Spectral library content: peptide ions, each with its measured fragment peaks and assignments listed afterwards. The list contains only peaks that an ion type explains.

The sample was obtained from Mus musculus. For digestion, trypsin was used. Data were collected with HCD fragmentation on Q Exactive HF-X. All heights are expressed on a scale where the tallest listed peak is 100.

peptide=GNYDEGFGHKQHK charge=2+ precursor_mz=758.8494
110.072 31 imm(H)
129.103 41 y1-H2O
136.076 100 imm(Y)
147.113 29 y1
155.045 22 b2-NH3
172.071 73 b2
266.161 34 y2-H2O
284.171 49 y2
335.134 17 b3
394.221 18 y3-H2O
395.207 13 y3-NH3
412.228 20 y3
450.159 15 b4
525.271 14 y9-H2O²⁺
534.272 23 y9²⁺
540.325 24 y4
673.312 17 y11²⁺
677.387 16 y5
685.799 19 b12²⁺
734.403 37 y6
750.349 38 prec-NH3²⁺
938.499 58 y8
1049.513 11 y9-H2O
1067.530 25 y9
1105.472 25 b10
1182.559 28 y10
Match probability: 99%